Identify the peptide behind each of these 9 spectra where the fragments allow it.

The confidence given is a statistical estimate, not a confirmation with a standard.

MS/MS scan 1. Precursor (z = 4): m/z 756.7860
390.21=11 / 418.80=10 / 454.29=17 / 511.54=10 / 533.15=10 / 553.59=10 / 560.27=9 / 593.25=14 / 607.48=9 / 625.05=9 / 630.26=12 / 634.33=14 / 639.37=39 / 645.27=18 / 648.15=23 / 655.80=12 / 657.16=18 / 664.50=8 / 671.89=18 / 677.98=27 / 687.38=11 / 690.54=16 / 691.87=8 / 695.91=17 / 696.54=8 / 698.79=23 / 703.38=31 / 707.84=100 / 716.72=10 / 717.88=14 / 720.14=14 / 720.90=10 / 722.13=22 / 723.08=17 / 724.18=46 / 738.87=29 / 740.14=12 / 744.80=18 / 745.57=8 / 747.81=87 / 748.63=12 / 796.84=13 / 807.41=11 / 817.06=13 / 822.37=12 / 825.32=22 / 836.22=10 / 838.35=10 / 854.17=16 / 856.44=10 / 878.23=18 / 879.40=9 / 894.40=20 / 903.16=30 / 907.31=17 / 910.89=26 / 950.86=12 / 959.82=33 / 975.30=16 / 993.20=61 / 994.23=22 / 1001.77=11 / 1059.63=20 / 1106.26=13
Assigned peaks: {"y4": 533.15, "y5": 648.15, "y7": 878.23, "y8": 993.20, "y9": 1106.26, "y14++": 825.32, "y17++": 1001.77, "b3": 593.25, "b6": 836.22, "b7": 907.31, "b15++": 903.16, "b16++": 959.82, "b14-H3PO4++": 796.84, "b16-H3PO4++": 910.89, "y7 13C": 879.40, "y8 13C": 994.23}
Match: [TMT6plex]-M[Oxidation]ESEGGADDS[Phospho]AEEGDLLDDDDNEDR
Estimated confidence: confident, 98%
Intensity explained: 27%

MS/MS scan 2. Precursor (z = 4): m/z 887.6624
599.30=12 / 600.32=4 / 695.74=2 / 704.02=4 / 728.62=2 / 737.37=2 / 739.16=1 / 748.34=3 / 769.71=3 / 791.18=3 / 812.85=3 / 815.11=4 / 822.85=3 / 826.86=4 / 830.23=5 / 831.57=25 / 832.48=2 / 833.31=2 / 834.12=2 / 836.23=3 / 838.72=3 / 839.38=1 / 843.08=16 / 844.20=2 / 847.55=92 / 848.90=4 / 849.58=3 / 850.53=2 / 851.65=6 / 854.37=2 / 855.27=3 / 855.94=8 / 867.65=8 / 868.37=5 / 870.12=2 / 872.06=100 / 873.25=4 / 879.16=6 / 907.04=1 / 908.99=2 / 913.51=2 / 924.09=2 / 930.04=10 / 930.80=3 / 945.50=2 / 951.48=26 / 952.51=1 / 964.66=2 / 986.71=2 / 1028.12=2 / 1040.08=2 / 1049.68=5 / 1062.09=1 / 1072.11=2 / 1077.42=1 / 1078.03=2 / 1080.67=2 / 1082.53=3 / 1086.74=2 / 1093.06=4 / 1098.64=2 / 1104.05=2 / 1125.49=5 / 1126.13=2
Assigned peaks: none
Match: no confident match

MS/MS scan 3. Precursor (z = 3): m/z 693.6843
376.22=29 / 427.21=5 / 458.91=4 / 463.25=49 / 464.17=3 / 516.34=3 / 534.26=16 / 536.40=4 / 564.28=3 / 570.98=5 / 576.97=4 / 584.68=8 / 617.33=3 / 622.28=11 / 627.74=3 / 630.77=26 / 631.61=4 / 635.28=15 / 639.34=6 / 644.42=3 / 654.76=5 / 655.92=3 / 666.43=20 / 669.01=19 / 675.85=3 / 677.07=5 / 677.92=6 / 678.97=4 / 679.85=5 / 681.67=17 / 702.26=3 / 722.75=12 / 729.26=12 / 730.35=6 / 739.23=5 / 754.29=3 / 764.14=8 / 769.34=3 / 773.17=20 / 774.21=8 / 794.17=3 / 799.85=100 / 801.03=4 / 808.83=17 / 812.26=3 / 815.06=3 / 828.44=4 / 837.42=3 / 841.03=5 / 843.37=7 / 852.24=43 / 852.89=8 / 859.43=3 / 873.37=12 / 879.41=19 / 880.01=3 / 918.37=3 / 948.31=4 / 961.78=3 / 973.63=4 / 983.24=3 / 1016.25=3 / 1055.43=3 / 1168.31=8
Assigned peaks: {"y1": 376.22, "y2": 463.25, "y3": 534.26, "y4": 635.28, "b7": 1055.43, "b8++": 584.68, "b9++": 666.43, "b10++": 722.75, "b11++": 773.17, "b12++": 808.83, "b13++": 852.24, "b12-H2O++": 799.85, "y2 13C": 464.17}
Match: [TMT6plex]-INSDDS[Phospho]NLYLTASK[TMT6plex]
Estimated confidence: tentative, 60%
Not ruled out: [TMT6plex]-INS[Phospho]DDSNLYLTASK[TMT6plex] - doubtful, 35%

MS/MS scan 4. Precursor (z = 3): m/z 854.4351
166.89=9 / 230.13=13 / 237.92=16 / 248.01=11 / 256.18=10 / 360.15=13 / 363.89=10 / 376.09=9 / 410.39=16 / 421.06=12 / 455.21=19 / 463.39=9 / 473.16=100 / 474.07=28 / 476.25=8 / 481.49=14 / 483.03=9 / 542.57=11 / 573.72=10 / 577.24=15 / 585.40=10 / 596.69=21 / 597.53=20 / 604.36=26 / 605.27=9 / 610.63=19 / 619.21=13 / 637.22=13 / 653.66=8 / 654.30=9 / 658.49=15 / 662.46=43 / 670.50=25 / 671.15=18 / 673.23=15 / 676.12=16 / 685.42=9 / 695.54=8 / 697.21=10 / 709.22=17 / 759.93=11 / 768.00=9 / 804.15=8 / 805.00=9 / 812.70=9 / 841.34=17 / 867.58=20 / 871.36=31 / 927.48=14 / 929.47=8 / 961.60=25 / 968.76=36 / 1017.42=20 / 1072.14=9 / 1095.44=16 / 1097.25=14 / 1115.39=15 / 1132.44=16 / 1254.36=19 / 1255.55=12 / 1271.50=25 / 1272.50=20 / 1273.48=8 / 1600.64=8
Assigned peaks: none
Match: no reliable match

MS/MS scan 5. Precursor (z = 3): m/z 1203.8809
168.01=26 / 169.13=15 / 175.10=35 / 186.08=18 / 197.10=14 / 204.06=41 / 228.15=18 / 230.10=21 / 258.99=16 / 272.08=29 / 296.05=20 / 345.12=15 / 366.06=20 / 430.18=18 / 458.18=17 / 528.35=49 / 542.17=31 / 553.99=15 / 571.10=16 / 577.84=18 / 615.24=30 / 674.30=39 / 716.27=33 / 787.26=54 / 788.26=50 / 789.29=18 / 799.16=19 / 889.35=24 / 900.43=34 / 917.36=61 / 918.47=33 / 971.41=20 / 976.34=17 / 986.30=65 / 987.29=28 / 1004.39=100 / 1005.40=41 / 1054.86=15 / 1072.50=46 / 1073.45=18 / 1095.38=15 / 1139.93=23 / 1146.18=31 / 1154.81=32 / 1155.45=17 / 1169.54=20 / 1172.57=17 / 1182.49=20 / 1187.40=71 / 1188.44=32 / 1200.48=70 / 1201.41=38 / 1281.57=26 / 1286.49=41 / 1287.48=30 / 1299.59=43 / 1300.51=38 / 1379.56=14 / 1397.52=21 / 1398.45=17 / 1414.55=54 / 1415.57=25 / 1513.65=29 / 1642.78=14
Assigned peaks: {"y1": 175.10, "y4": 528.35, "y5": 615.24, "y6": 716.27, "y7": 787.26, "y8": 900.43, "y9": 971.41, "y10": 1072.50, "y11": 1187.40, "y12": 1286.49, "y13": 1414.55, "y14": 1513.65, "y15": 1642.78, "b1": 345.12, "b2": 458.18, "b4": 674.30, "b7": 917.36, "b8": 1004.39, "b10": 1200.48, "b11": 1299.59, "y2-H2O": 272.08, "y11-H2O": 1169.54, "y13-NH3": 1397.52, "b10-H2O": 1182.49, "b11-H2O": 1281.57, "a2": 430.18, "a7": 889.35, "a10": 1172.57, "b7 13C": 918.47, "b8 13C": 1005.40, "y10 13C": 1073.45, "y11 13C": 1188.44, "b10 13C": 1201.41, "y12 13C": 1287.48, "b11 13C": 1300.51, "y13-NH3 13C": 1398.45, "y13 13C": 1415.57}
Match: [TMT6plex]-DISEGGESPVVQS[Phospho]DEEEVQVDTALATSHTDR
Estimated confidence: fairly confident, 90%
Not ruled out: [TMT6plex]-DISEGGES[Phospho]PVVQSDEEEVQVDTALATSHTDR - doubtful, 10%
Intensity explained: 67%

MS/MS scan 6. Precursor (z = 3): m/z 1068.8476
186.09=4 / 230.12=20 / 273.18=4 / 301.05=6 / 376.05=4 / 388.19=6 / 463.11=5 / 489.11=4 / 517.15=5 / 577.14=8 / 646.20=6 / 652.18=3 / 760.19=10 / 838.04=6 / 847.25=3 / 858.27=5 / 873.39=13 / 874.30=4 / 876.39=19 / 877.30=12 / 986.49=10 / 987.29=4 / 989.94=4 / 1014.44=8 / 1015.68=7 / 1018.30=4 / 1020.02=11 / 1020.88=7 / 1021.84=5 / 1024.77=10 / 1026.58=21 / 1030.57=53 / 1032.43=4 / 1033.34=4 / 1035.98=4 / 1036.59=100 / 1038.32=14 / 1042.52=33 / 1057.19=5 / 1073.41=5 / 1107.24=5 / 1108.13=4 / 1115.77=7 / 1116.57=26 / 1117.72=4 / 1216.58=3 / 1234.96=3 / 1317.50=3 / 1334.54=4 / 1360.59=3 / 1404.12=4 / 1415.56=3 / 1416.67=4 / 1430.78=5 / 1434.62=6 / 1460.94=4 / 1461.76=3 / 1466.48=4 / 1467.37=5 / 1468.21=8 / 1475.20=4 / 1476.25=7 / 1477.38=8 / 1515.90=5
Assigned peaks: {"y2": 463.11, "y3": 577.14, "y6": 876.39, "b1": 301.05, "b2": 388.19, "b3": 517.15, "b4": 646.20, "b5": 760.19, "b6": 873.39, "b7": 986.49, "b8": 1073.41, "b11": 1334.54, "b18++": 1038.32, "y8-H3PO4": 1032.43, "y10-H3PO4++": 652.18, "b11-NH3": 1317.50, "b12-NH3": 1416.67, "a1": 273.18, "y17-NH3++ or y17-H2O++": 1014.44, "prec-H3PO4+++": 1036.59, "b6 13C": 874.30, "y6 13C": 877.30, "b7 13C": 987.29}
Match: [TMT6plex]-ASEENLLSSSSVPSADRDSS[Phospho]PTTNSK[TMT6plex]
Estimated confidence: fairly confident, 85%
Not ruled out: [TMT6plex]-ASEENLLSSSSVPSADRDS[Phospho]SPTTNSK[TMT6plex] - doubtful, 10%
Intensity explained: 43%

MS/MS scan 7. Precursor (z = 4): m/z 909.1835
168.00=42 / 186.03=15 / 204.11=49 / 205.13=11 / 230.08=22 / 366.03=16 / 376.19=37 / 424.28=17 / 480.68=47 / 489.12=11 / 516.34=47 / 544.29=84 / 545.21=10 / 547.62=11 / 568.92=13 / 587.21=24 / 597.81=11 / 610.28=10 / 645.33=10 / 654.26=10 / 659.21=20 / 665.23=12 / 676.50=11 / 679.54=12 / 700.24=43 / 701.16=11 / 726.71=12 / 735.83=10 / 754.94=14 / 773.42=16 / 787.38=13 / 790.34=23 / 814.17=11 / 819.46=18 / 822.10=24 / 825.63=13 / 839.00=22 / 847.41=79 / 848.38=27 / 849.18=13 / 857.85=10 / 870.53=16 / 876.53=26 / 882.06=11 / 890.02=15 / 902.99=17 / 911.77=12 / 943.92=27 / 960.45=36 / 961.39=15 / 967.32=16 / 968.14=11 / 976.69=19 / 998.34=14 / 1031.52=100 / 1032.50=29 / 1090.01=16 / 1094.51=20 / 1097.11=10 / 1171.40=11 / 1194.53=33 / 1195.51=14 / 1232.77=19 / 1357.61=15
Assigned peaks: {"y1": 376.19, "y3": 544.29, "y4": 659.21, "y5": 773.42, "y8": 1094.51, "y20+++": 814.17, "b3": 587.21, "b4": 700.24, "b5": 847.41, "b6": 960.45, "b6++": 480.68, "b7": 1031.52, "b7++": 516.34, "b8": 1194.53, "b9": 1357.61, "y11-H3PO4++": 654.26, "y14-H3PO4++": 790.34, "y3 13C": 545.21, "b4 13C": 701.16, "b5 13C": 848.38, "b6 13C": 961.39, "b7 13C": 1032.50, "b8 13C": 1195.51}
Match: [TMT6plex]-ELDLFLAYYVQEQDSGQSGS[Phospho]PSHNDPAK[TMT6plex]
Estimated confidence: leaning, 70%
Not ruled out: [TMT6plex]-ELDLFLAYYVQEQDSGQS[Phospho]GSPSHNDPAK[TMT6plex] - doubtful, 20%

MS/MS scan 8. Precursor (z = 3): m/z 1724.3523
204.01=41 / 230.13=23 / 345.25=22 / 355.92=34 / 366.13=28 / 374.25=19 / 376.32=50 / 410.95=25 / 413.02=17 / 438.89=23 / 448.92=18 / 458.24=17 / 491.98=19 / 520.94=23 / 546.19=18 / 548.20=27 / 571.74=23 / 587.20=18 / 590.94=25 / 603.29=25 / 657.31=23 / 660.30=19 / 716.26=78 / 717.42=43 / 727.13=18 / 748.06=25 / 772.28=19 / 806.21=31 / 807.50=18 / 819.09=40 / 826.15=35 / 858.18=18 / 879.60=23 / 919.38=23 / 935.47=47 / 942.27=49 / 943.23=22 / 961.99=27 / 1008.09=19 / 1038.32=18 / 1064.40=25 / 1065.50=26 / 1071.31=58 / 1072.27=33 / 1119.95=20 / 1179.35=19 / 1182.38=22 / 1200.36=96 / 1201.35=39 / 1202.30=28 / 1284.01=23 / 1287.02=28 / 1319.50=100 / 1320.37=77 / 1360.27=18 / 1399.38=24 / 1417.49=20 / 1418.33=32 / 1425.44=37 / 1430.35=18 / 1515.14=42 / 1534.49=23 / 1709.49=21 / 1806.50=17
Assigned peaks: none
Match: no confident match

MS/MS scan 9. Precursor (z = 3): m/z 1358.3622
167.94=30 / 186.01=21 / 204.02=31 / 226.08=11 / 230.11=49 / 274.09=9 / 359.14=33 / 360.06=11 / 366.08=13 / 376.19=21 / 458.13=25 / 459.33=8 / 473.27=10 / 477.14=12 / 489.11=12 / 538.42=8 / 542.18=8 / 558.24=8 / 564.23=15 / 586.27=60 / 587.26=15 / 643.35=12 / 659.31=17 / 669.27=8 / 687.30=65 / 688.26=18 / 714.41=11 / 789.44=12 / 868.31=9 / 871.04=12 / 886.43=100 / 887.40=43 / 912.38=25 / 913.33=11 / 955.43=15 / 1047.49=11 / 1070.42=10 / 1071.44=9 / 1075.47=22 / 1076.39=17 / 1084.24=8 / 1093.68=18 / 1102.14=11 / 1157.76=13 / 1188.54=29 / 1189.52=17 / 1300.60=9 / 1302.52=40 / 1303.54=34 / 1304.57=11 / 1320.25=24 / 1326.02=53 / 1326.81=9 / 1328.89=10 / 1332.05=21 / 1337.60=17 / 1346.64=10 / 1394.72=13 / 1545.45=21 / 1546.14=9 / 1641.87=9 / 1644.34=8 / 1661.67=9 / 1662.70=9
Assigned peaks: {"y1": 376.19, "y2": 477.14, "y3": 564.23, "y5": 789.44, "y6": 886.43, "y15++": 1093.68, "y19++": 1337.60, "b1": 359.14, "b2": 458.13, "b3": 586.27, "b4": 687.30, "b6": 912.38, "b7": 1075.47, "b7++": 538.42, "b8": 1188.54, "b9": 1302.52, "b12": 1661.67, "y7-H3PO4": 955.43, "y8-H3PO4": 1070.42, "y9-H3PO4++": 714.41, "y11-H3PO4": 1641.87, "y15-H2O++": 1084.24, "b4-H2O": 669.27, "b23-H3PO4++": 1545.45, "a3": 558.24, "a4": 659.31, "a7": 1047.49, "prec-H3PO4+++": 1326.02, "b1 13C": 360.06, "b2 13C": 459.33, "b3 13C": 587.26, "b4 13C": 688.26, "y6 13C": 887.40, "b6 13C": 913.33, "b7 13C": 1076.39, "b8 13C": 1189.52, "b9 13C": 1303.54, "b12 13C": 1662.70}
Match: [TMT6plex]-EVQTPQYLNPFDEPEAFVTIK[TMT6plex]DS[Phospho]PPQSTK[TMT6plex]
Estimated confidence: confident, 98%
Intensity explained: 69%

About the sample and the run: Sample organism: Homo sapiens. Spectra were acquired on Orbitrap Fusion. Fragments were measured at unit resolution, so match them within 0.5 m/z.